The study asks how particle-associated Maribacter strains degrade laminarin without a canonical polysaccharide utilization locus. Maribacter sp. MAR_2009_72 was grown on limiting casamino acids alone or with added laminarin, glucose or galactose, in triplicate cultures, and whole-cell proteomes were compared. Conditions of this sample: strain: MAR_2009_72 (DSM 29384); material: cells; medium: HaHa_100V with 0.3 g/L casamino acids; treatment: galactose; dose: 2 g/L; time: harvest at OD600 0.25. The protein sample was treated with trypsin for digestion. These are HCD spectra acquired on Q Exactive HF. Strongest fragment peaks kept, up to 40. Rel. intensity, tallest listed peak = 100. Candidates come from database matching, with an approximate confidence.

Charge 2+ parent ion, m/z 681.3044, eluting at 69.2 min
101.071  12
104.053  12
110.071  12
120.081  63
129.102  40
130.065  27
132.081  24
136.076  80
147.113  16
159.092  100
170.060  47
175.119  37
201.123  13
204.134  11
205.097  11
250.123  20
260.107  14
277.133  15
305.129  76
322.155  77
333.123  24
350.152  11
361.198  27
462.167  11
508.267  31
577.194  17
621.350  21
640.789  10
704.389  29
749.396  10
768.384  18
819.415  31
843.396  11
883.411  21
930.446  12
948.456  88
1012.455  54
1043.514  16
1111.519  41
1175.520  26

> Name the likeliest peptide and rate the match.
WYEDM[+15.9949]LFWR
Est. probability: 99%

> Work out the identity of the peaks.
104.053: M immonium, 120.081: F immonium, 136.076: Y immonium, 159.092: W immonium, 175.119: y1, 322.155: a2, 350.152: b2, 361.198: y2, 508.267: y3, 621.350: y4, 704.389: y5-64, 768.384: y5, 819.415: y6-64, 883.411: y6, 948.456: y7-64, 1012.455: y7, 1111.519: y8-64, 1175.520: y8